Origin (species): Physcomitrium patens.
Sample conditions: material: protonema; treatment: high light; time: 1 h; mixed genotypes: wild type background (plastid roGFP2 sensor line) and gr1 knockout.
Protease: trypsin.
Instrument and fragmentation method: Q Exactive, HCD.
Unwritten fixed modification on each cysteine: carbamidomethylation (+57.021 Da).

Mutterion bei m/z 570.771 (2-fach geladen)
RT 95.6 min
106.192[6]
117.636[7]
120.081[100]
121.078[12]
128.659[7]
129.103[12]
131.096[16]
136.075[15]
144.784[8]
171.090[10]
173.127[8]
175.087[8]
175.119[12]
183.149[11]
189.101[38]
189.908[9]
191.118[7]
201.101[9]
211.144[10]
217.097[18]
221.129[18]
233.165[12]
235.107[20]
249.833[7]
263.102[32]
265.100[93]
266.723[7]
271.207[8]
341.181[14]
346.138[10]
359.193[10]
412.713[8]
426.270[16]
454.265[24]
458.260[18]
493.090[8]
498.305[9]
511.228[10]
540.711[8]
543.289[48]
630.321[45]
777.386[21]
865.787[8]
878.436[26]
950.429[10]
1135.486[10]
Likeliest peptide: FDTFSPAAER
Confidence in the match: 99%
Other candidates: n/a
Modifications: none
Molecular formula: C51H73N13O17
Intensity explained: 38%
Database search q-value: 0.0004
Protein: Zeaxanthin epoxidase, chloroplastic (LOC112289573, A0A2K1JQJ3)
Residues the ladder does not order: F1-D2, P6-E9
Ions assigned: 175.119 y1 | 543.289 y5 | 630.321 y6 | 777.386 y7 | 878.436 y8 | 263.102 b2 | 346.138 b3-H2O | 235.107 a2 | 120.081 imm. F